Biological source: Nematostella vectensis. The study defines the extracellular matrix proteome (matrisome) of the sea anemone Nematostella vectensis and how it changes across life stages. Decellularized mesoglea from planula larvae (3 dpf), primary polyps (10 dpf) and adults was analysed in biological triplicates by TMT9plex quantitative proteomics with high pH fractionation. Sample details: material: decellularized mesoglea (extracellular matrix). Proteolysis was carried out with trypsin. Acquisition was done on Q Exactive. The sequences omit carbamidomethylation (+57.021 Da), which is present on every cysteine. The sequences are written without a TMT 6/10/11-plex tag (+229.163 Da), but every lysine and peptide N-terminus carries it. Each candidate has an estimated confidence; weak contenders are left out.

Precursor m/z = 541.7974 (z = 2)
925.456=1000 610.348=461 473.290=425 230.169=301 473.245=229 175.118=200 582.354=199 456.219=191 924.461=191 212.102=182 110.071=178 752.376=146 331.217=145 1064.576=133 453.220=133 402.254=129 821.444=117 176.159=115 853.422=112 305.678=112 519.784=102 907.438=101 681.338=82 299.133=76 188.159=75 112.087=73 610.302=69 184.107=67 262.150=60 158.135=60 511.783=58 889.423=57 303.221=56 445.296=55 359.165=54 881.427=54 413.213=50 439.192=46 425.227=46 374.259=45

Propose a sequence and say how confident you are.
#1 TAAHPNSR [high, 99%]

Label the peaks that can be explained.
175.118 (y1), 262.150 (y2), 473.245 (y4), 610.302 (y5), 681.338 (y6), 752.376 (y7), 331.217 (b1), 402.254 (b2), 473.290 (b3), 610.348 (b4), 305.678 (b4^2), 821.444 (b6), 359.165 (y3-NH3), 456.219 (y4-NH3), 303.221 (a1), 374.259 (a2), 445.296 (a3), 582.354 (a4), 184.107 (int PN-CO), 212.102 (int PN), 299.133 (int PNS), 110.071 (imm(H)), 112.087 (imm(R-NH3)), 230.169 (whole tag)

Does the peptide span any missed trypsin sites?
None were missed.